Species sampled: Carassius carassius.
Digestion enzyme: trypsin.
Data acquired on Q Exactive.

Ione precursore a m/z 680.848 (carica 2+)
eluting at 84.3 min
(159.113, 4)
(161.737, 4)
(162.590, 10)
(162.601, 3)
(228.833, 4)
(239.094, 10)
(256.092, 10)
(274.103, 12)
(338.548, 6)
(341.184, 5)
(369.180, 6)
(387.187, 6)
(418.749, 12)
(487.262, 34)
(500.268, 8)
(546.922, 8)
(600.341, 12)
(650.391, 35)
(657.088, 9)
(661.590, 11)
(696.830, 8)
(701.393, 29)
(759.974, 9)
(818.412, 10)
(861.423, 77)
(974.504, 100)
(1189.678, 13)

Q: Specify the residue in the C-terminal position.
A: Arginine, written R.

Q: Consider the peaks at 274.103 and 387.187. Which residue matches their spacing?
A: The peaks are 113.084 apart, matching leucine or isoleucine (L/I) with residue mass 113.084.

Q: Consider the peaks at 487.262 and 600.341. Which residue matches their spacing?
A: Measured gap 113.079 versus residue mass 113.084: a match to leucine or isoleucine (L/I).

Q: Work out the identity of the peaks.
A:
ion	m/z
y5	487.262
y6 +I	600.341
y7 +T	701.393
y8 +C(cam)	861.423
y9 +I	974.504
b3 +N(deam)TG	274.103
b4 +I	387.187
b5 +I	500.268
b3-H2O	256.092
b4-H2O	369.180

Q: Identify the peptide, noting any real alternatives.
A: N(deam)TGIIC(cam)TIGPASR (prob. 98%)

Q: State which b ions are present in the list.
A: b3, b4 and b5.

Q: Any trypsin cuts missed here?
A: There are none.

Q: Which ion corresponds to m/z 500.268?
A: m/z 500.268 is assigned as b5, that is, the first 5 residues (NTGII), charge 1+.